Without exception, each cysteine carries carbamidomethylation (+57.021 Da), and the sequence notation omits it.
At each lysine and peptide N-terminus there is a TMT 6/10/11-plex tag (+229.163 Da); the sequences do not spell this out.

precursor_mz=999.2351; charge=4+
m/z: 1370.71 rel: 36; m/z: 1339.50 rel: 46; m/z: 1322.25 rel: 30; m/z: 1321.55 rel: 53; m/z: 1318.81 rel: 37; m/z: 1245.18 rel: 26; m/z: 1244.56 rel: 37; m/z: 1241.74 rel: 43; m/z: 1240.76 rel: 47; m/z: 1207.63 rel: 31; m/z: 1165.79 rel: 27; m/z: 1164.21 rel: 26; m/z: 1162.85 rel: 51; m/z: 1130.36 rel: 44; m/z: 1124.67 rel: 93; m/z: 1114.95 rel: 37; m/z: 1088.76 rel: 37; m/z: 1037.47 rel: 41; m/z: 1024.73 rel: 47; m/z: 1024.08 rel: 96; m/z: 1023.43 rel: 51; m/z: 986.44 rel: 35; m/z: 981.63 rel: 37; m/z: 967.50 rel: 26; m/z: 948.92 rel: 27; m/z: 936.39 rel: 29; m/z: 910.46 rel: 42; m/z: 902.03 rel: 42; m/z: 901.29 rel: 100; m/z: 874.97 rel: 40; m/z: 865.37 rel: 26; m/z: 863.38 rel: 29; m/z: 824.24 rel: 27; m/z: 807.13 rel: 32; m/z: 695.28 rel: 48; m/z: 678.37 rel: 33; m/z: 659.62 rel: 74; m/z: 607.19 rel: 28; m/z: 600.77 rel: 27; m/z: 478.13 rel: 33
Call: LVETQLSSMVAEETAQVDYYTAQGLTEEAEMATR [0.90]
Modified residues: only the fixed ones
Chemical formula: C167[13C]4H274N41[15N]O63S2
Mass error: +1.0 ppm
Explained intensity: 33%
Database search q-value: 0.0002
Protein: Uncharacterized protein (PAPYR_6508, A0ABQ8UHC5)
Protein positions: 210-243
Measured neutral mass: 3992.911 Da
Assigned peaks: 478.13: y4, 607.19: y5, 678.37: y6, 807.13: y7, 824.24: b13++, 936.39: y8, 1023.43: b17++, 1024.73: y18++, 1037.47: y9, 1088.76: y19++, 1162.85: b19++, 1165.79: y21-H2O++, 1207.63: y11, 1244.56: b20++, 1339.50: y24++

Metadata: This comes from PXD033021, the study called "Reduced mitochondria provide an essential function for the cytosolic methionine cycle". The sample under study is from Paratrimastix pyriformis. Sample details: material: cells; tmt channels: differential centrifugation subcellular fractions (LOPIT). Digestion of the proteins employed trypsin. Instrument: Orbitrap Fusion (fragmentation by CID). Fragment tolerance: 0.5 m/z.